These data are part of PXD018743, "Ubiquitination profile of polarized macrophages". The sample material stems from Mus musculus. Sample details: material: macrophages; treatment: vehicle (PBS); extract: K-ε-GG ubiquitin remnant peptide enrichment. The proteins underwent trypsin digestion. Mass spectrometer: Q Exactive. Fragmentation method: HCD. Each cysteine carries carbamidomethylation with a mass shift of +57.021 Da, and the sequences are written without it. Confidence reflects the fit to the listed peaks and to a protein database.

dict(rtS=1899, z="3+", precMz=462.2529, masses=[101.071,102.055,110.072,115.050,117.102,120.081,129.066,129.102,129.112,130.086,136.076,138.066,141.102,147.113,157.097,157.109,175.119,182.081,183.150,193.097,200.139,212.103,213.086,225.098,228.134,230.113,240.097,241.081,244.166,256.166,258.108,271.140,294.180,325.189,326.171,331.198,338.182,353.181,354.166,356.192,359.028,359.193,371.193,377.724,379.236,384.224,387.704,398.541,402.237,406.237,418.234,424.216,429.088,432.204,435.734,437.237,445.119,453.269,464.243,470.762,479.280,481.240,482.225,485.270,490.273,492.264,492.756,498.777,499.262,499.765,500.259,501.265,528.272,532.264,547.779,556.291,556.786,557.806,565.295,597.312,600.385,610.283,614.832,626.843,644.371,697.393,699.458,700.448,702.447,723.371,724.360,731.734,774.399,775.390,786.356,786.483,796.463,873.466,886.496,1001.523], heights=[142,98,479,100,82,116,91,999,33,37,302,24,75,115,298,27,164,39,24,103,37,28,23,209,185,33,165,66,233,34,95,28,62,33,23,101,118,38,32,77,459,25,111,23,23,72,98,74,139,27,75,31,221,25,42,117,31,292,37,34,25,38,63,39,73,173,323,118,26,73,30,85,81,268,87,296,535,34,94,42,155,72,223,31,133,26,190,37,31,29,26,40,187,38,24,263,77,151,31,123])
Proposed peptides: {"GVVQQVK[GG]GHYR": "99%"}
PTMs: a diglycine remnant of ubiquitin on K7; Chemical formula: C60H97N21O17; Calculated monoisotopic mass: 1383.7371 Da; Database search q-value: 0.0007; Protein: Major centromere autoantigen B (Cenpb, P27790); Residues: 328-338; Protein's organism: Mus musculus
Peak identities: a2 (129.102); y8-NH3(2+) (556.786); immonium H (110.072); y7-NH3(2+) (492.756); immonium Y (136.076); b2 (157.097); y4 (532.264); y9(2+) (614.832); y5 (774.399); internal VQ (228.134); y1 (175.119); y6 (873.466); immonium Q (101.071); y7 (1001.523); y2 (338.182); y6(2+) (437.237); y5(2+) (387.704); y8(2+) (565.295); y7(2+) (501.265); internal VQQ (356.192); b4 (384.224); b10-NH3(2+) (597.312); internal VQ-CO (200.139); b3 (256.166); immonium R (129.112); y1-H2O (157.109)